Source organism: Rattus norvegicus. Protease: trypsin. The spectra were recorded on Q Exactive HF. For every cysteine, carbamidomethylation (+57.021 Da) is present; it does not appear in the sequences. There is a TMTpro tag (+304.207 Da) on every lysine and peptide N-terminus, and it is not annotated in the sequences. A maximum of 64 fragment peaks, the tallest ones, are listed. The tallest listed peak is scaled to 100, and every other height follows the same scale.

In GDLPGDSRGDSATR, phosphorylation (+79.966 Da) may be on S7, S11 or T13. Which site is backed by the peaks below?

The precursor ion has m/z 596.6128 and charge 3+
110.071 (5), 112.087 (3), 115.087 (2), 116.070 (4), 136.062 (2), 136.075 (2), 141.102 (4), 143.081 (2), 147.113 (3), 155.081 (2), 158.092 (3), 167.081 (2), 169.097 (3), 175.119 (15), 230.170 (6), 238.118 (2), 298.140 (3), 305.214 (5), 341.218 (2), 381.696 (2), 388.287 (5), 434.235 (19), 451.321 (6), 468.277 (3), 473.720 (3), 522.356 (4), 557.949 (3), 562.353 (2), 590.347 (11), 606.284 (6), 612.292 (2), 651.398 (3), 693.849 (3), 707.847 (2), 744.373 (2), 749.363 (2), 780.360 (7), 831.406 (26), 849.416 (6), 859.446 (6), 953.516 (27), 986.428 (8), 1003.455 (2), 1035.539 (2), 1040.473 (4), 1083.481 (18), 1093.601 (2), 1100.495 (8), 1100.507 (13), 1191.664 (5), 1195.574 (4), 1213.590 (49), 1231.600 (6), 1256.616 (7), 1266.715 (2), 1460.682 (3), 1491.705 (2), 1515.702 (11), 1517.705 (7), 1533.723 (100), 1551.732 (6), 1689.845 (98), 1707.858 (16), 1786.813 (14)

A modification at S7 accounts for y7^2+ at 381.696, y4 at 434.235 and y6 at 606.284, whereas one at S11 does not. Compatible with y7^2+ at 381.696, y4 at 434.235 and y6 at 606.284: S7. Not compatible: T13. Modified at S7: GDLPGDS(+79.97)RGDSATR.

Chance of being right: 99%
Ions assigned:
- y12-H3PO4, 1213.590
- y8-H3PO4, 831.406
- y4, 434.235
- y1, 175.119
- y11-H3PO4, 1100.507
- b3, 590.347
- b10-H3PO4, 1256.616
- y6, 606.284
- b6, 859.446
- cleaved tag, 305.214
- y1-NH3, 158.092
- imm(R-NH3), 112.087
- y9-H3PO4^2+, 473.720
- a3, 562.353
- b12-H3PO4^2+, 707.847
- y10-H3PO4, 1003.455
- y7^2+, 381.696
- y7-H2O, 744.373